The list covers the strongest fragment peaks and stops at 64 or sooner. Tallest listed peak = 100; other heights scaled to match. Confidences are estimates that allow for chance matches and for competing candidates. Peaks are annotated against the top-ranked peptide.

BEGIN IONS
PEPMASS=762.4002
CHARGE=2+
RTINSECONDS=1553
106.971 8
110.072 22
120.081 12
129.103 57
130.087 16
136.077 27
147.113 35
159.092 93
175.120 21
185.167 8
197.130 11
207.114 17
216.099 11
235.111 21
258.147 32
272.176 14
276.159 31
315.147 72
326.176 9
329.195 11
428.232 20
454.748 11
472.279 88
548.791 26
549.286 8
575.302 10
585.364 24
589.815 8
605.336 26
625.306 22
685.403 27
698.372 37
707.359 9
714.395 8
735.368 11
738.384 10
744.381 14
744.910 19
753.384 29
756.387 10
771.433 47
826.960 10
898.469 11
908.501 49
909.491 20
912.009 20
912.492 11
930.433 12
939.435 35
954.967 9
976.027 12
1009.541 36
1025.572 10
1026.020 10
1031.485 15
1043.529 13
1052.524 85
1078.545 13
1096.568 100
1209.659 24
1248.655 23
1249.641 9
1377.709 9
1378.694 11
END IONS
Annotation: y1 +K = 147.113, y2 +E = 276.159, y4 +PV = 472.279, y5 +L = 585.364, y6 +E = 714.395, y7 +G = 771.433, y8 +H = 908.501, y8^2 = 454.748, y9 +T = 1009.541, y10 +S = 1096.568, y10^2 = 548.791, y11 +L = 1209.659, y11^2 = 605.336, y12^2 +W = 698.372, b3 +GAW = 315.147, b4 +L = 428.232, b9 = 939.435, b10 +L = 1052.524, b11^2 +P = 575.302, b12 +V = 1248.655, y1-18 = 129.103, y1-17 = 130.087, y2-18 = 258.147, y10-18 = 1078.545, y12-18 = 1377.709, y12-17 = 1378.694, b7-18 = 735.368, p-18^2 = 753.384, internal PV = 197.130, internal PVE = 326.176, H immonium = 110.072, W immonium = 159.092
Putative IDs:
#1 GAWLSTHGELPVEK, 0.99
Precursor mass error: +5.2 ppm
Matched intensity: 72%
Bonds covered: 12 of 13
Source protein: sulfate adenylyltransferase (SAMN02745219_03055, A0A1M6L4S9)
Residues: 208-221
Measured neutral mass: 1522.786 Da
Order not shown by the fragments: G1-A2

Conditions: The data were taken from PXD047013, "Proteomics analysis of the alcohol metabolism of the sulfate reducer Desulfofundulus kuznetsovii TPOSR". The sample was prepared from Desulfofundulus sp. TPOSR. Experimental condition: strain: TPOSR (DSM 110707); genome: GCF_011393055.1; material: cells; treatment: lactate (20 mM) as electron donor; time: mid-exponential phase. Proteins were cut into peptides with trypsin. Spectra from Orbitrap Exploris 480, fragmentation method HCD.